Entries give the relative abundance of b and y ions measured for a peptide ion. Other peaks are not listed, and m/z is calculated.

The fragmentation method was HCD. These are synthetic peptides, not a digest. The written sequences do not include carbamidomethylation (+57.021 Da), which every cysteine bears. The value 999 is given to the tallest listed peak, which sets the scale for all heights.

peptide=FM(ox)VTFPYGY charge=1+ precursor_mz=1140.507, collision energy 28
182.08 5 y1
239.10 11 y2
295.11 236 b2
394.18 150 b3
402.17 74 y3
495.23 169 b4
499.22 999 y4
642.30 150 b5
646.29 302 y5
739.35 14 b6
747.33 26 y6
846.40 18 y7
902.41 25 b7
959.43 17 b8

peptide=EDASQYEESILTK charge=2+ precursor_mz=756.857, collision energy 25
147.11 249 y1
245.08 260 b2
248.16 273 y2
316.11 174 b3
361.24 331 y3
403.15 83 b4
474.33 69 y4
531.20 99 b5
561.36 150 y5
690.40 257 y6
819.45 692 y7
982.51 999 y8
1110.57 289 y9
1197.60 325 y10
1268.64 168 y11

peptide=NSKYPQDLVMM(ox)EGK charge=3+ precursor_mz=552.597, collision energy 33
147.11 540 y1
202.08 140 b2
204.13 415 y2
330.18 104 b3
333.18 228 y3
417.19 130 b7^2
493.24 436 b4
582.28 152 y10^2
590.29 106 b5
611.25 999 y5
663.81 95 y11^2
710.32 875 y6
718.35 131 b6
823.41 194 y7
833.38 352 b7
938.43 356 y8
946.46 139 b8
1066.49 72 y9
1163.54 150 y10